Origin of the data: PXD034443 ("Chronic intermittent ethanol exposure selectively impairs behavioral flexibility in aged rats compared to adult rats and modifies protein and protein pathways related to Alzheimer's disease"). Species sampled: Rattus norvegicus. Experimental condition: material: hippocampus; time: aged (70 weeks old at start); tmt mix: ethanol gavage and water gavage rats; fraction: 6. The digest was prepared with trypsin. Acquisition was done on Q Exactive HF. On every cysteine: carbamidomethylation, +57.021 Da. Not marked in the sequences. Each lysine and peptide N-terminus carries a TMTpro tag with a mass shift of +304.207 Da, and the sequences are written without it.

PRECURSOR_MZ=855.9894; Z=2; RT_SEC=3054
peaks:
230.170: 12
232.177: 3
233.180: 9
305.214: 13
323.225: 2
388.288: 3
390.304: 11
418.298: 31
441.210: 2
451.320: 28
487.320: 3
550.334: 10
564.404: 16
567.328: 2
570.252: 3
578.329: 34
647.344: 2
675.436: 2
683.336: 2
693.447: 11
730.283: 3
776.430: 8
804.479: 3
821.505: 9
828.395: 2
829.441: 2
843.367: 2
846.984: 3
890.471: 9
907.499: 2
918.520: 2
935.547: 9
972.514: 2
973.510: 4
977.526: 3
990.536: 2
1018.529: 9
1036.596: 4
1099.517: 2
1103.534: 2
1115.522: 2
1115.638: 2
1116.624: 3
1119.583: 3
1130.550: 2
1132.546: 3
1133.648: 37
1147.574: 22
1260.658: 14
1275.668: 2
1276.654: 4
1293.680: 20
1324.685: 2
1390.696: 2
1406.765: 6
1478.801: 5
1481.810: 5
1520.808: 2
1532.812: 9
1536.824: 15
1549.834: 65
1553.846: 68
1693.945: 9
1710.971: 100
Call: LCPTNQEIK [confident, 99%]
Modified residues: only the fixed ones | Molecular formula: C62[13C]14H129N15[15N]4O22S | Intensity explained: 63% | Backbone bonds with an ion: 8 of 8 | Source protein: Protein TANC1 (Tanc1, Q6F6B3) | Protein's organism: Rattus norvegicus | Measured neutral mass: 1709.964 Da
Peak annotations: 451.320 [y_1]; 564.404 [y_2]; 693.447 [y_3]; 821.505 [y_4]; 935.547 [y_5]; 1036.596 [y_6]; 1133.648 [y_7]; 567.328 [y_7²⁺]; 1293.680 [y_8]; 647.344 [y_8²⁺]; 418.298 [b_1]; 578.329 [b_2]; 776.430 [b_4]; 890.471 [b_5]; 1018.529 [b_6]; 1147.574 [b_7]; 1260.658 [b_8]; 675.436 [y_3-H2O]; 804.479 [y_4-NH3]; 918.520 [y_5-NH3]; 1115.638 [y_7-H2O]; 1116.624 [y_7-NH3]; 1275.668 [y_8-H2O]; 1276.654 [y_8-NH3]; 1130.550 [b_7-NH3]; 390.304 [a_1]; 550.334 [a_2]; 990.536 [a_6]; 1119.583 [a_7]; 846.984 [precursor-H2O²⁺]; 1710.971 [precursor]; 441.210 [int PTNQ]; 570.252 [int PTNQE]; 683.336 [int PTNQEI]; 305.214 [tag ion]